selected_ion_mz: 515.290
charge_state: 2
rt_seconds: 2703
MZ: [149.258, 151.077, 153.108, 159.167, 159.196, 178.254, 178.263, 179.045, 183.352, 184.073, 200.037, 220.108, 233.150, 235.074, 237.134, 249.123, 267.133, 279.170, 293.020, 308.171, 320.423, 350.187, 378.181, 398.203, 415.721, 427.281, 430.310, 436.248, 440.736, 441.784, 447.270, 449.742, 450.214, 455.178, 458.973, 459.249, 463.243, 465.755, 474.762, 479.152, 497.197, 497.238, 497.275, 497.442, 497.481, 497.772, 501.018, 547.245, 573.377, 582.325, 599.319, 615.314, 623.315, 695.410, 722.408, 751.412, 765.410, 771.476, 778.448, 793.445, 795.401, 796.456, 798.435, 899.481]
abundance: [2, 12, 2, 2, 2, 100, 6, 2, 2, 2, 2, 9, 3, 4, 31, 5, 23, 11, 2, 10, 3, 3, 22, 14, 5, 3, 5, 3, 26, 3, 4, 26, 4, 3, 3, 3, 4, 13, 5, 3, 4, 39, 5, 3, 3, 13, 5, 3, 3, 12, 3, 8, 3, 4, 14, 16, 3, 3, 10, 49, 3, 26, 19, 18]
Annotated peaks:
279.170: y2
722.408: y6
793.445: y7
465.755: y8++
237.134: b2
308.171: b3
623.315: b6
751.412: b7
449.742: b8++
440.736: b8-H2O++
Potential peptides:
* VHASLDKFL: confident
Modifications: none | Elemental formula: C48H76N12O13 | Calculated monoisotopic mass: 1028.5655 Da | Explained intensity: 30% | Bonds covered: 6 of 8

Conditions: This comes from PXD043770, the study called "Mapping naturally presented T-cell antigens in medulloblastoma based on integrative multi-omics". The sample under study is from Homo sapiens. The sample: material: brain tumor tissue; clinical group: medulloblastoma; extract: HLA class I immunoprecipitation (W6/32). Digestion protocol: none (no protease). Acquired on Orbitrap Fusion Lumos with CID.